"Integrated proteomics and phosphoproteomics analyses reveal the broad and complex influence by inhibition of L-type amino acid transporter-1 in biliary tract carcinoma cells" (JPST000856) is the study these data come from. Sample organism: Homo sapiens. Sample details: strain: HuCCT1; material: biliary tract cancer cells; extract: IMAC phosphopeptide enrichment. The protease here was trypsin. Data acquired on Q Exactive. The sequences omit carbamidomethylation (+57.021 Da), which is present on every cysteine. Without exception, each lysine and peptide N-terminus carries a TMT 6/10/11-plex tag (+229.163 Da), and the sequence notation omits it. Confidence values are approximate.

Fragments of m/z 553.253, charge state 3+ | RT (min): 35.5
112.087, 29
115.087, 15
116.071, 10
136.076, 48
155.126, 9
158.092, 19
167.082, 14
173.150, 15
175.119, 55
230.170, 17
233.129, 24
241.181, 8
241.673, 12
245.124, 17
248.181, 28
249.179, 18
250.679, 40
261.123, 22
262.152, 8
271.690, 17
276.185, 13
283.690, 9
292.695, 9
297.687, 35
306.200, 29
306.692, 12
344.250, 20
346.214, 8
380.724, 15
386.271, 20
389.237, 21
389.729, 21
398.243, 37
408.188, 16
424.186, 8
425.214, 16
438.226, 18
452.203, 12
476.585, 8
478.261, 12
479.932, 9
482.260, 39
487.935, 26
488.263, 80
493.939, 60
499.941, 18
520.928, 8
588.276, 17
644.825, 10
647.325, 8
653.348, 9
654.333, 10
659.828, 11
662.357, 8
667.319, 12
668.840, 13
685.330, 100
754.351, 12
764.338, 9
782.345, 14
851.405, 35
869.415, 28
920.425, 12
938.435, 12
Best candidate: RRS[+79.9663]PS[+79.9663]PYYSR (secure)
Mods: phosphorylation on S3 and phosphorylation on S5
Theoretical neutral mass: 1656.7378 Da
Bonds covered: 7 of 9
Neutral mass: 1656.737 Da
Residues whose order the peaks leave open: S3-S5
Peaks accounted for:
imm. R-NH3 112.087
imm. Y 136.076
y1-NH3 158.092
y1 175.119
cleaved tag 230.170
y2-NH3 245.124
y2 262.152
b2(2+) 271.690
b3-H3PO4(2+) 306.200
b1 386.271
y3-NH3 408.188
internal PYY 424.186
y3 425.214
b5-H3PO4(2+) 438.226
y4 588.276
y5-H2O 667.319
y5 685.330
y6-H3PO4 754.351
y7-H3PO4 851.405